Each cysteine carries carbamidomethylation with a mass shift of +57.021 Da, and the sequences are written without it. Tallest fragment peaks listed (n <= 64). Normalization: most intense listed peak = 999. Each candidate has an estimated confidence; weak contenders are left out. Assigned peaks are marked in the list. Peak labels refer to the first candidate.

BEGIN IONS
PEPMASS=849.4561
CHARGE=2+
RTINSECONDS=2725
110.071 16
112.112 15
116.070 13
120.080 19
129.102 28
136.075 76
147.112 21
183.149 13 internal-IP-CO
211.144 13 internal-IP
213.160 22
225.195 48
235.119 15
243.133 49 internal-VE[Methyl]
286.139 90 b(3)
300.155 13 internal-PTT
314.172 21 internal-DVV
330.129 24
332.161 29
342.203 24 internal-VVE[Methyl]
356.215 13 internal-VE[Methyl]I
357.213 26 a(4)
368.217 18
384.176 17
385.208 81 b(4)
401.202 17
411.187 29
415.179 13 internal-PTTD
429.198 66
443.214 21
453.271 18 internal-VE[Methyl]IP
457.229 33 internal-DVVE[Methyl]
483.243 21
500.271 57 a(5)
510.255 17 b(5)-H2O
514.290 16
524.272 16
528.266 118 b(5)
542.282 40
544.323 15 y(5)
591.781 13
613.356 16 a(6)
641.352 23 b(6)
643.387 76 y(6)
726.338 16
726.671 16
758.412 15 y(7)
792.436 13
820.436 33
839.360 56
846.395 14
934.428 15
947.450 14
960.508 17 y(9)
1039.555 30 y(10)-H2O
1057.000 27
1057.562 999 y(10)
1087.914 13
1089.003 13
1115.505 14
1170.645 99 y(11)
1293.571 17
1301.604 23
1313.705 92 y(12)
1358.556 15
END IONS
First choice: ADVVE[Methyl]IPTTDVQLGAR
Reliability: good, 90%
Modified residues: methylation on E5
Calculated mass: 1696.8996 Da
Error: -1.1 ppm
Matched intensity: 69%
Cleavages seen: 8 of 15
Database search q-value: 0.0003
Neutral mass: 1696.898 Da

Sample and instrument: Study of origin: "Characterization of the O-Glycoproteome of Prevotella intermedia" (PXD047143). The specimen is from Prevotella intermedia ATCC 25611 = DSM 20706. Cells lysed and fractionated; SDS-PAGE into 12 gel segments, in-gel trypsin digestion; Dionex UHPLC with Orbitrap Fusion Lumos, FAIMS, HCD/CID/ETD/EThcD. Sample details: strain: ATCC 25611. Proteolysis was carried out with trypsin. Measurements were performed with Orbitrap Fusion Lumos as the instrument.